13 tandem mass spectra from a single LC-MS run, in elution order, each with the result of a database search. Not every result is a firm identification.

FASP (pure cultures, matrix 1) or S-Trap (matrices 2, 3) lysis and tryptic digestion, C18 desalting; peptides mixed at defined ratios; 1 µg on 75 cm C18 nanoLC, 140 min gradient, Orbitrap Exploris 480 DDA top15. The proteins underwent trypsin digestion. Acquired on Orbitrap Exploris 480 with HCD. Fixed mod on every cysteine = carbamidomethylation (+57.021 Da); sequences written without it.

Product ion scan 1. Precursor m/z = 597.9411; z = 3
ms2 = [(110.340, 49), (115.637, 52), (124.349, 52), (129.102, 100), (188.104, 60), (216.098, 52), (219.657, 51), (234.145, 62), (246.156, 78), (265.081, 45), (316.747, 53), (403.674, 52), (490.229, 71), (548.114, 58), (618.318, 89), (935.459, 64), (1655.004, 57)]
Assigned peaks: y2 +AR = 246.156; y3^2 +E = 188.104; y4 +D = 490.229; y5 +K = 618.318; b2 +NT = 216.098
Assignment: NTCRPM(ox)TPAEKDEAR
Conf.: 0.75

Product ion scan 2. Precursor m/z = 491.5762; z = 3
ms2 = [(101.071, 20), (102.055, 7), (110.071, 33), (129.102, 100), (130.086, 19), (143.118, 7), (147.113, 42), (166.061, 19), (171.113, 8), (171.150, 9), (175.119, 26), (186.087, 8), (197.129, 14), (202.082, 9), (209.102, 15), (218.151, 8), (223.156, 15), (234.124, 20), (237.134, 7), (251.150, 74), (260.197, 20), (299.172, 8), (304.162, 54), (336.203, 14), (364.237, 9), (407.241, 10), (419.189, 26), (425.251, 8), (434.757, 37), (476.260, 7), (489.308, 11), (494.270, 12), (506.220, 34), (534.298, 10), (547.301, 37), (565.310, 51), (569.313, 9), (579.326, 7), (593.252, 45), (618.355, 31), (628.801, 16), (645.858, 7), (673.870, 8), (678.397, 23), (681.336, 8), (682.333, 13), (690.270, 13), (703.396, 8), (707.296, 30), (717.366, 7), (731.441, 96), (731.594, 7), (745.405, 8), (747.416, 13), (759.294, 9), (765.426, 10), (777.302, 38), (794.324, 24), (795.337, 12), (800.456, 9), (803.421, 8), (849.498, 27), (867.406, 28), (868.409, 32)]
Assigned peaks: no assignments
Assignment: unknown

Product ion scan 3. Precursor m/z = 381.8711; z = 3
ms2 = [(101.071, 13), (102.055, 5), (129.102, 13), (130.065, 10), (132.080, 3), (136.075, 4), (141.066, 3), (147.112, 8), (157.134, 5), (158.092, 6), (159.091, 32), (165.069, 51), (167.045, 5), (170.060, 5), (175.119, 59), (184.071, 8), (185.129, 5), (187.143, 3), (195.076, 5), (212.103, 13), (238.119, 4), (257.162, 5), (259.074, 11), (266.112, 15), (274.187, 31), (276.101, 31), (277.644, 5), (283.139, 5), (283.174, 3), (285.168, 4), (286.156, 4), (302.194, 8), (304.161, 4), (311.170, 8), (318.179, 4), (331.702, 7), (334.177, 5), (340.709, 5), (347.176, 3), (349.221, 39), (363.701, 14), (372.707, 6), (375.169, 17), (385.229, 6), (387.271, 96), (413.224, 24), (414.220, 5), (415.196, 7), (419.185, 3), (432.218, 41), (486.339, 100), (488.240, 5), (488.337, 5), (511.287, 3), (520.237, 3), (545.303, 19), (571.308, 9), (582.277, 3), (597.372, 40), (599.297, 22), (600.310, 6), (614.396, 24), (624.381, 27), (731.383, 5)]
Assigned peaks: y1 +R = 175.119; y2 +E = 304.161; y3 +Q = 432.218; y4 +L = 545.303; y5 +W = 731.383; b3 +RAG = 285.168; b4 +Q = 413.224; y1-NH3 = 158.092; y3-NH3 = 415.196; b5-NH3 = 582.277; a4 = 385.229; imm(Q) = 101.071; imm(E) = 102.055; imm(W) = 159.091
Assignment: RAGQWLQER
Conf.: 0.98

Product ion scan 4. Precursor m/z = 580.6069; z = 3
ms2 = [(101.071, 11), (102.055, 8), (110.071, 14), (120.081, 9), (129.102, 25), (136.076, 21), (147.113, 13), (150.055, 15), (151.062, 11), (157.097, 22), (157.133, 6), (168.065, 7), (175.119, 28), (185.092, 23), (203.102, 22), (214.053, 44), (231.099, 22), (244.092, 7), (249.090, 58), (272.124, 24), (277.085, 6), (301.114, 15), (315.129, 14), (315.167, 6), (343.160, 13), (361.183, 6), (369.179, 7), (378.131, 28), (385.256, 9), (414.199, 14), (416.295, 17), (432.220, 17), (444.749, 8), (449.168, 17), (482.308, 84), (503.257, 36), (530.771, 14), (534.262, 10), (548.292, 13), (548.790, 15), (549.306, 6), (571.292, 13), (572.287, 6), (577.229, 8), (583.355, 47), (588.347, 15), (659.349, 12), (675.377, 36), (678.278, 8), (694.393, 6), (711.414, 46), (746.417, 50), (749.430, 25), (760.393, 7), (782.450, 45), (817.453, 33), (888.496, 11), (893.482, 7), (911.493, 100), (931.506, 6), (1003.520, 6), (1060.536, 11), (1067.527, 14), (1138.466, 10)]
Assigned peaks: y1 +R = 175.119; y3 +AD = 361.183; y4 +A = 432.220; y5 +A = 503.257; y7 +GV = 659.349; y8 +T = 760.393; imm(E) = 102.055; imm(H) = 110.071; imm(Y) = 136.076
Assignment: YSTAHGAYETGVAAADR
Conf.: 0.85
Probable co-eluting peptide: TM(ox)EAQTPPIR [z=2] - b2 = 249.090; b3 = 378.131; y3 = 385.256; b4 = 449.168; y4 = 482.308; b5 = 577.229; y5 = 583.355; b6 = 678.278; y6 = 711.414; y7 = 782.450; y8 = 911.493

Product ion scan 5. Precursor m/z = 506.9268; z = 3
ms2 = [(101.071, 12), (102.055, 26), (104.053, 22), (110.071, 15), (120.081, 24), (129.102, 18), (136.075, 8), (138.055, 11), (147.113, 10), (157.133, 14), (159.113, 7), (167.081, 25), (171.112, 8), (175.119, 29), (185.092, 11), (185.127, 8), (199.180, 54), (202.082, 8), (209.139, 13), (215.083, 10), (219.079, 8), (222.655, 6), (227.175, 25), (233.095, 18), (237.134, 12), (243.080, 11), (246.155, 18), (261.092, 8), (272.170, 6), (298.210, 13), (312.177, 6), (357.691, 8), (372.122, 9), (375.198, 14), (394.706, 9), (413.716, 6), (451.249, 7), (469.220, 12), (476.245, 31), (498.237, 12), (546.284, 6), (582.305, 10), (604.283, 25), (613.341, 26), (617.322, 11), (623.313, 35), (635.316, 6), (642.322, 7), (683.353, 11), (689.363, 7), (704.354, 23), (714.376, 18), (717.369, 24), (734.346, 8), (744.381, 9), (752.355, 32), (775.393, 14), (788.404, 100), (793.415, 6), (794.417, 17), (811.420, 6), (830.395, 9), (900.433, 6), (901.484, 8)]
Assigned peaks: y1 +R = 175.119; y4 +EIE = 546.284; y5 +A = 617.322; y6 +S = 704.354; y7 +A = 775.393; b6 = 613.341; b7 +M = 744.381; imm(Q) = 101.071; imm(E) = 102.055; imm(M) = 104.053
Assignment: RGIASQMASAEIER
Conf.: 0.90
Probable co-eluting peptide: EMEFTEAR [z=2] - y2 = 246.155; b2 = 261.092; y3 = 375.198; y4 = 476.245; y5 = 623.313; y6 = 752.355

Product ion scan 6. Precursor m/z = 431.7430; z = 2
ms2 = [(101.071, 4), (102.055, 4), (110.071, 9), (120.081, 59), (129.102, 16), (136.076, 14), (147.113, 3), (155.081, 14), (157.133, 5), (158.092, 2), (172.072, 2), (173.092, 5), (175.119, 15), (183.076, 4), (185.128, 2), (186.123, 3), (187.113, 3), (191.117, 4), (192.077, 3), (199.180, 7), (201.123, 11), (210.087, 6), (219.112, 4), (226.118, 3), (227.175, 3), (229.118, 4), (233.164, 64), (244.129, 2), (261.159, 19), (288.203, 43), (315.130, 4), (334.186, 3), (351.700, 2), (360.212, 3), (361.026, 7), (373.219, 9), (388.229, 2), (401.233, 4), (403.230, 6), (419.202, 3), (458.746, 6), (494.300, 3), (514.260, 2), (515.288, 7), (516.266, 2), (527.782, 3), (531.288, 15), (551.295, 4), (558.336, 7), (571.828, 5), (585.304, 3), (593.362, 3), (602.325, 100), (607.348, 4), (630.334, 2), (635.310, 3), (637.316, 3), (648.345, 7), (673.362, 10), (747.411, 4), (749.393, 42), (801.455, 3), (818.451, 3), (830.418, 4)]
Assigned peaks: y1 +R = 175.119; y2 +I = 288.203; y3 +D = 403.230; y4 +Q = 531.288; y5 +A = 602.325; y6 +F = 749.393; b2 +LF = 261.159; y1-NH3 = 158.092; y4-NH3 = 514.260; y5-NH3 = 585.304; a2 = 233.164; int. FA-CO = 191.117; int. DI-CO = 201.123; int. FA = 219.112; int. DI = 229.118; int. AQD = 315.130; imm(Q) = 101.071; imm(F) = 120.081
Assignment: LFAQDIR
Conf.: 0.98

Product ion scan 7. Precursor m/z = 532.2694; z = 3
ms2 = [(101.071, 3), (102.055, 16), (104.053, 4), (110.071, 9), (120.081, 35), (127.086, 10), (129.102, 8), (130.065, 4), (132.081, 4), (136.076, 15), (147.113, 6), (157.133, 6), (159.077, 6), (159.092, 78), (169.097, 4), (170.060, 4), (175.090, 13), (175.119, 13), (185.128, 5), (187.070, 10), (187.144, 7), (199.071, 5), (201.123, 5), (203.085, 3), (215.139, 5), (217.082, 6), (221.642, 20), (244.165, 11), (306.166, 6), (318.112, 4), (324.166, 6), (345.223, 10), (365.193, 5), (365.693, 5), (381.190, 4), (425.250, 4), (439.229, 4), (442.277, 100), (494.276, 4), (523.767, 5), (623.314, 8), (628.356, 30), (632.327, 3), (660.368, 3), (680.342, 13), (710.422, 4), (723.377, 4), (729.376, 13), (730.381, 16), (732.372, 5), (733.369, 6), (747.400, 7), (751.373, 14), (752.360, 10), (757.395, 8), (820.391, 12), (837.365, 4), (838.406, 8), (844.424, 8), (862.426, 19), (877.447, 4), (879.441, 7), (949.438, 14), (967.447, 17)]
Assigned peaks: y1 +R = 175.119; y3 +AV = 345.223; y4 +P = 442.277; y4^2 = 221.642; y5 +W = 628.356; y6 +E = 757.395; y7 +S = 844.424; b3 +SVH = 324.166; b4 +G = 381.190; b5 +L = 494.276; b6 +E = 623.314; b8 +GA = 751.373; b9 +S = 838.406; b10 +E = 967.447; y4-NH3 = 425.250; y5-NH3^2 = 306.166; b2-H2O = 169.097; b8-H2O = 733.369; b9-H2O = 820.391; b10-H2O = 949.438; a8 = 723.377; int. AS = 159.077; int. EG = 187.070; int. SE-H2O = 199.071; int. SE = 217.082; imm(E) = 102.055; imm(H) = 110.071; imm(W) = 159.092
Assignment: SVHGLEGASEWPAVR
Conf.: 0.99

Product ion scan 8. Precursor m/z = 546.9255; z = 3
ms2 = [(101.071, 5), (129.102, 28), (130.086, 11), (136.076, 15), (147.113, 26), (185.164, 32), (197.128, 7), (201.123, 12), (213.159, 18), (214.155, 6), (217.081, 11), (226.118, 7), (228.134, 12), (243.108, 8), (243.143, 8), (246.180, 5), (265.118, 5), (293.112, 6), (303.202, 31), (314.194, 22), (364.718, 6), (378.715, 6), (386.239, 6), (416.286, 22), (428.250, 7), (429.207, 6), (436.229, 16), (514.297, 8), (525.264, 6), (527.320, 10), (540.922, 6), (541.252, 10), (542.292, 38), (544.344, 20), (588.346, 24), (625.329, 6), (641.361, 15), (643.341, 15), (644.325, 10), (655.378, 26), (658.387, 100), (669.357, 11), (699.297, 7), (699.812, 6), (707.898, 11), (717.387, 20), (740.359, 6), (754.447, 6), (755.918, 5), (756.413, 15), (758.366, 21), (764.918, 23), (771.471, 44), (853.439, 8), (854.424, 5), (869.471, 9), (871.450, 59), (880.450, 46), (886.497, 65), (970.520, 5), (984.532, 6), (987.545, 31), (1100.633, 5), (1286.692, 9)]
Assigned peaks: no assignments
Assignment: unassigned

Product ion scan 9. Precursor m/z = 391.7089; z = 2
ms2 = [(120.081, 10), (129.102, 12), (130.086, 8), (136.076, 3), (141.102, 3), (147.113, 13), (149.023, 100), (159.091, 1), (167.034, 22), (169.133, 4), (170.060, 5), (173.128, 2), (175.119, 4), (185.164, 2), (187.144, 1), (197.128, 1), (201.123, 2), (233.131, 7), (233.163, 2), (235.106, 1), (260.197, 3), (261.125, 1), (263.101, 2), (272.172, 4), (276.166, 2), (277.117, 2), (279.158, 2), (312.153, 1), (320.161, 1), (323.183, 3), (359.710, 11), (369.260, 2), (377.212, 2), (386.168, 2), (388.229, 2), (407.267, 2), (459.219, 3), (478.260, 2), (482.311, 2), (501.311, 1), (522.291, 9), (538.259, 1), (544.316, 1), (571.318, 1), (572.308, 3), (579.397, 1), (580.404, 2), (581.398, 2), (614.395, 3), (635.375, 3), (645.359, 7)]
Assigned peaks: no assignments
Assignment: no reliable match

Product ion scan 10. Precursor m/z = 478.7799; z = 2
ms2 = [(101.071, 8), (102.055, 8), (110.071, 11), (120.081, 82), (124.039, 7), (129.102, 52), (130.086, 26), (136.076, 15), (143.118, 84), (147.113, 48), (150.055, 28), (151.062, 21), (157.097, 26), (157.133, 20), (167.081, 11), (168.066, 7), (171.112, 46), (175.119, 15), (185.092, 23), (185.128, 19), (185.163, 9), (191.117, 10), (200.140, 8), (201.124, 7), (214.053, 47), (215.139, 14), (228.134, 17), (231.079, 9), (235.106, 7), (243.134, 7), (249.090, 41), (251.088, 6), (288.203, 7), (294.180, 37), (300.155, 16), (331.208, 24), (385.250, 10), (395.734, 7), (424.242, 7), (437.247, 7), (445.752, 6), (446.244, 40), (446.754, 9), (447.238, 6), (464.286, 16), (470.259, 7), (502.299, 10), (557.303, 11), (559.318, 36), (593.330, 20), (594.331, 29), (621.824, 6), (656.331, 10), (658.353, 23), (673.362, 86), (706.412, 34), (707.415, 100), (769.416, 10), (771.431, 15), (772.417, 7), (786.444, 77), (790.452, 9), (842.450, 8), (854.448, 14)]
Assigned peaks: y1 +R = 175.119; y3 +VG = 331.208; y5 +LD = 559.318; y6 +N = 673.362; y7 +I = 786.444; b2 +AV = 171.112; y6-NH3 = 656.331; y7-NH3 = 769.416; a2 = 143.118
Assignment: AVINLDVGR
Conf.: 0.95

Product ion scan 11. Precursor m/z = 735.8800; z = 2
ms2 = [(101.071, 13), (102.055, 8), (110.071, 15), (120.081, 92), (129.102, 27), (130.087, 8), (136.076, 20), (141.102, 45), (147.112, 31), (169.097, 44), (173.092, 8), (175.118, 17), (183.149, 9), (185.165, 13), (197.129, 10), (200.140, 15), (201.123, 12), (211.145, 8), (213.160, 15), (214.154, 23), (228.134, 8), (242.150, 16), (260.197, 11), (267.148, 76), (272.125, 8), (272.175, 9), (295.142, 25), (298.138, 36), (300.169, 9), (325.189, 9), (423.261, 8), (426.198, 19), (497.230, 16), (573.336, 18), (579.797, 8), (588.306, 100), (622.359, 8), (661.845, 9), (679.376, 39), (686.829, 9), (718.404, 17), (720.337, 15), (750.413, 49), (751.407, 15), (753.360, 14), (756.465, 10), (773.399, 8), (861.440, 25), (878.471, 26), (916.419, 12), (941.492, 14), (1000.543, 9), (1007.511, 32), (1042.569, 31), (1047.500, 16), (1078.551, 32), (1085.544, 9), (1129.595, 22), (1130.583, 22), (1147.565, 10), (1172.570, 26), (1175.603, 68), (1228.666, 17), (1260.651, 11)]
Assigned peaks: no assignments
Assignment: unknown
Seems to contain ions of: FFPAEQAGGAAYLK [z=2] - y1 = 147.112; y2 = 260.197; b2 = 295.142; y3 = 423.261; y6 = 622.359; y7 = 679.376; b6 = 720.337; y8 = 750.413; y9 = 878.471; y10 = 1007.511; y11 = 1078.551; y12 = 1175.603

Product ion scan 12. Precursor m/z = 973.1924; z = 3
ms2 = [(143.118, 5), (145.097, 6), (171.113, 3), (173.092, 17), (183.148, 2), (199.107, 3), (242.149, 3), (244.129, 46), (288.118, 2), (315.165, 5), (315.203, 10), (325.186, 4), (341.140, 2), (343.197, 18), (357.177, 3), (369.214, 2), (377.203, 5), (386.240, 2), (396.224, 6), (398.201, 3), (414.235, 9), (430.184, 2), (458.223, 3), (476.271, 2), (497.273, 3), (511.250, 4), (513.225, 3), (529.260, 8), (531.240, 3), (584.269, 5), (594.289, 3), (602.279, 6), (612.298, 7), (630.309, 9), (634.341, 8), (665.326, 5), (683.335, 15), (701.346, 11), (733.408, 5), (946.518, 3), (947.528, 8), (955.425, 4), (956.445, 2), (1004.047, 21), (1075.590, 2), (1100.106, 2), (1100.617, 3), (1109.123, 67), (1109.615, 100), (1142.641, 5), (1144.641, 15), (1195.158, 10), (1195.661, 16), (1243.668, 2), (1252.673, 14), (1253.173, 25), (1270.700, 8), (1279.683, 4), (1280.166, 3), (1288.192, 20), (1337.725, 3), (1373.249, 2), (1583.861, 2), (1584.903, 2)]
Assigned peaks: y3 +TEK = 377.203; y4 +V = 476.271; y6 +GT = 634.341; y7 +V = 733.408; y9 +NV = 946.518; y11 +PV = 1142.641; y12 +Q = 1270.700; y19^2 = 1004.047; y21^2 +PI = 1109.123; y22^2 +A = 1144.641; y23^2 +T = 1195.158; y24^2 +D = 1252.673; y25^2 +A = 1288.192; y26^2 +V = 1337.725; y27^2 +A = 1373.249; b2 +TA = 173.092; b3 +A = 244.129; b4 +V = 343.197; b5 +A = 414.235; b6 +D = 529.260; b7 +T = 630.309; b8 +A = 701.346; y21-H2O^2 = 1100.106; y24-H2O^2 = 1243.668; y25-NH3^2 = 1279.683; b4-H2O = 325.186; b5-H2O = 396.224; b6-H2O = 511.250; b7-H2O = 612.298; b8-H2O = 683.335; a2 = 145.097; a4 = 315.203; a5 = 386.240; int. AV-CO = 143.118; int. AV = 171.113; int. PT = 199.107; int. AAV = 242.149; int. ADT = 288.118; int. AVAD = 357.177; y21-H2O^2 iso1 = 1100.617; y21^2 iso1 = 1109.615; y23^2 iso1 = 1195.661; y24^2 iso1 = 1253.173
Assignment: TAAVADTAPIPTARPVDQPVNVVGTVTEK
Conf.: 0.99

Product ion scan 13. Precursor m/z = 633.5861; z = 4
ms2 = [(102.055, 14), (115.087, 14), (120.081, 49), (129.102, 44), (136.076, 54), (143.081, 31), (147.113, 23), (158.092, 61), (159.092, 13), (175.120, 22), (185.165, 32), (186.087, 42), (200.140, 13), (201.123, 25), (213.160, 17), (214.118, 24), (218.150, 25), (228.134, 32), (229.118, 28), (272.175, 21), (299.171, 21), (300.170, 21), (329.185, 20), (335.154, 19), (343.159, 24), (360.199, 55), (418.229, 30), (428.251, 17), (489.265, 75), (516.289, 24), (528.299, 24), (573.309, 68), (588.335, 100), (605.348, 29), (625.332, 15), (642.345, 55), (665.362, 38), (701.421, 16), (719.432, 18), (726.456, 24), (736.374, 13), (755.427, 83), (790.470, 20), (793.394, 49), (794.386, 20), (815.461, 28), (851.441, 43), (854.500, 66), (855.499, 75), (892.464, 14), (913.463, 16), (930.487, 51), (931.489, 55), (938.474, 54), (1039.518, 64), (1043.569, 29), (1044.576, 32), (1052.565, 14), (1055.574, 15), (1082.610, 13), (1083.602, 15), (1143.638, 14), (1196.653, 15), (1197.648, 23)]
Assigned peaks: no assignments
Assignment: not identified
Seems to contain ions of: IKADDVIVIDNLVAAEAK [z=3] - y1 = 147.113; y2 = 218.150; y4 = 418.229; b4 = 428.251; y5 = 489.265; y6 = 588.335; b6 = 642.345; y7 = 701.421; b7 = 755.427; y8 = 815.461; b8 = 854.500; y9 = 930.487; y10 = 1043.569; b10 = 1082.610; b11 = 1196.653